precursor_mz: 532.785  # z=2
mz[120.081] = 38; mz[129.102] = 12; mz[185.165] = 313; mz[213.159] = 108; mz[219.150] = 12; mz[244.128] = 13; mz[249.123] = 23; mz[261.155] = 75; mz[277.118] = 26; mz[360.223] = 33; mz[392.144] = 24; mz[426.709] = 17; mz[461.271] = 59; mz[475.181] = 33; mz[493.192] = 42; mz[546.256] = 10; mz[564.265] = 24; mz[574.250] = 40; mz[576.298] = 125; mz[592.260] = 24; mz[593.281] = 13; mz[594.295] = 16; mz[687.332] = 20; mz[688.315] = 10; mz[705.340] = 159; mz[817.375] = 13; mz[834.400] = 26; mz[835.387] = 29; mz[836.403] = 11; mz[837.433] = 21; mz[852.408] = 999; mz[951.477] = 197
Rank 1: IVFEDTVNK [99%]
Mods: none | Intensity explained: 92% | Bonds covered: 7 of 8 | Observed mass: 1063.555 Da | Termini: one end was not made by the enzyme | Order not shown by the fragments: N8-K9
Annotated peaks:
| m/z | ion |
|---|---|
| 852.408 | y7 |
| 185.165 | a2 |
| 951.477 | y8 |
| 705.340 | b6 |
| 576.298 | y5 |
| 213.159 | b2 |
| 261.155 | y2 |
| 461.271 | y4 |
| 493.192 | internal-FEDT |
| 120.081 | imm F |
| 360.223 | b3 |
| 835.387 | y7-NH3 |
| 834.400 | y7-H2O |
| 277.118 | internal-FE |
| 392.144 | internal-FED |
| 249.123 | internal-FE-CO |
| 687.332 | b6-H2O |
| 426.709 | y7(2+) |
| 244.128 | y2-NH3 |
| 129.102 | y1-H2O |
| 688.315 | y6-NH3 |

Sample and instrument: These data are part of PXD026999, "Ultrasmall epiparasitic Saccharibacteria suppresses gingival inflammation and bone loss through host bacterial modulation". Sample from Schaalia odontolytica. Experimental condition: material: cell wall; medium: brain heart infusion (BHI) broth; time: 24 h growth; extract: mutanolysin-released cell wall proteins. Digested with trypsin. Tandem mass spectra were obtained on Orbitrap Fusion.